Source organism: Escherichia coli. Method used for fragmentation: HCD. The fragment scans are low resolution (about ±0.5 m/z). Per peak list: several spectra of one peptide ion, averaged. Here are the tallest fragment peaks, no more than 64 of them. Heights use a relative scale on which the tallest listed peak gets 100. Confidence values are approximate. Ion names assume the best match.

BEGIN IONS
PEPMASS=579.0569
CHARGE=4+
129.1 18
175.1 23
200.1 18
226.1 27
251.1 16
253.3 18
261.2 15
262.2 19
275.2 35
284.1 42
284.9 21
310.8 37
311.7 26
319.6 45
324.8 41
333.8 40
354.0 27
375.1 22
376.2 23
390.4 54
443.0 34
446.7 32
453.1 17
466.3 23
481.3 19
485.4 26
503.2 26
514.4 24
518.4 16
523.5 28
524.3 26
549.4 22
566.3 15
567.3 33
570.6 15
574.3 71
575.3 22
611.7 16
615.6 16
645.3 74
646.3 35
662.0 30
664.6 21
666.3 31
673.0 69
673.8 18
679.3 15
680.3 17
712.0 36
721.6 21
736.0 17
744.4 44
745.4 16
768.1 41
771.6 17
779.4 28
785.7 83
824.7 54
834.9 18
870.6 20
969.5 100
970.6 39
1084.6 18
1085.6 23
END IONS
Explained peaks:
y1: 175.1
y3: 375.1
y4: 503.2
y5: 574.3
y6: 645.3
y7: 744.4
y9: 969.5
y10: 1084.6
y12++: 662.0
y14++: 768.1
y15++: 824.7
b4: 466.3
b5: 567.3
b5++: 284.1
b6: 666.3
b6++: 333.8
b7: 779.4
b7++: 390.4
b8++: 446.7
b11++: 615.6
b12++: 673.0
b13++: 721.6
b14++: 785.7
b15++: 834.9
b16++: 870.6
y5 M+1: 575.3
y6 M+1: 646.3
y7 M+1: 745.4
y9 M+1: 970.6
Possible identities:
1. DRGHTVIIVTHDPQVAAQAER: 99%
Monoisotopic mass: 2312.1985 Da
Backbone bonds with an ion: 15 of 20
Source protein: Macrolide export ATP-binding/permease protein MacB (macB, P75831)
Protein's organism: Escherichia coli
Order not shown by the fragments: D1-H4, T10-H11, A19-E20